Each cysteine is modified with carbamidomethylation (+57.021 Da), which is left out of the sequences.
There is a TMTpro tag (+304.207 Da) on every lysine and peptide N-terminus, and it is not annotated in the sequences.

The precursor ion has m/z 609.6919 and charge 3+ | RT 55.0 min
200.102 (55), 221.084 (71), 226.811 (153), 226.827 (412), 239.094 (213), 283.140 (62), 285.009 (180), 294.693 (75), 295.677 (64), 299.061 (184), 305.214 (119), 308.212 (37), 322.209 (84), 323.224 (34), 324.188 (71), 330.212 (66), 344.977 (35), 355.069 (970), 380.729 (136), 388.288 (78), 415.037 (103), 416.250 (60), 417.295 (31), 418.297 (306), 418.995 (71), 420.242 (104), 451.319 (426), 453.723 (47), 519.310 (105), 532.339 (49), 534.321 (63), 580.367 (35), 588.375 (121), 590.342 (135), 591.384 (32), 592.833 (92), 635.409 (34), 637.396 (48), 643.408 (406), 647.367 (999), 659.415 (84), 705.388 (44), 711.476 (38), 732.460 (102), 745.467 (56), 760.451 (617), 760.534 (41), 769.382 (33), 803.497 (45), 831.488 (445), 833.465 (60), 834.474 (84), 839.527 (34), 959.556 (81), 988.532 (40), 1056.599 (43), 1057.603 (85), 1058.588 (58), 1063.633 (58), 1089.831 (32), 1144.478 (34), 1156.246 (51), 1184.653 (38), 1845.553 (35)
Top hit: LPQPVAEQ[Deamidated]AHK
Confidence in the match: 0.95
Competing matches: none
Modifications: deamidation on Q8
Calculated monoisotopic mass: 1826.0547 Da
Precursor mass error: -0.5 ppm
Share of listed intensity explained: 22%
Observed mass: 1826.054 Da
Stretches of unproven order: P2-Q3, P4-V5, A6-Q8
Assignments:
ion	m/z
y1	451.319
b3	643.408
b1	418.297
y2	588.375
whole tag	305.214
y8 2+	592.833
y3	659.415
y2 2+	294.693
y3 2+	330.212
y10 2+	705.388
y6	988.532
y8	1184.653
b5	839.527

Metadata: The enzyme used for digestion was trypsin. Mass spectrometer: Orbitrap Fusion Lumos.